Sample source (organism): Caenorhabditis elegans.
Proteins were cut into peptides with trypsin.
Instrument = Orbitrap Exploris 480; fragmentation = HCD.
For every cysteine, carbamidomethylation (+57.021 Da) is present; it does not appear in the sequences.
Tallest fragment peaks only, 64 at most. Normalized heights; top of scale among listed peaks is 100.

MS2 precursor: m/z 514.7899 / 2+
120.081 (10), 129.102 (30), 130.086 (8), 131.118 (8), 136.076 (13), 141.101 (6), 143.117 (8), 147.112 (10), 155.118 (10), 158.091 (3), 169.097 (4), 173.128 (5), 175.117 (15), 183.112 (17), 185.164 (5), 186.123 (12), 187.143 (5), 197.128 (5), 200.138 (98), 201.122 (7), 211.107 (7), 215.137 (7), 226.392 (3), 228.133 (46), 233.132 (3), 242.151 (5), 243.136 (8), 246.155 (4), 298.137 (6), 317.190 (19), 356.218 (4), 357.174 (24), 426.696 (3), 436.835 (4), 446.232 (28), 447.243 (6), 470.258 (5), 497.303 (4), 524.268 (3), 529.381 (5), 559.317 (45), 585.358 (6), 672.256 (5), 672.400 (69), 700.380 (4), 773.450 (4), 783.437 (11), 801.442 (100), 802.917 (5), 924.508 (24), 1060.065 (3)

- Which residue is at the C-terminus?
  Arginine (R)

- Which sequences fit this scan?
  NLELIEAAR
Probability correct: 0.99

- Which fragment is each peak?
    158.091 y1-NH3
  175.117 y1
  200.138 a2
  211.107 b2-NH3
  228.133 b2
  246.155 y2
  317.190 y3
  356.218 int(LEL)
  357.174 b3
  446.232 y4
  470.258 b4
  559.317 y5
  672.400 y6
  783.437 y7-H2O
  801.442 y7

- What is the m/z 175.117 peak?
  The ion observed at m/z 175.117 is y1. It represents the last residue (R), charge 1+.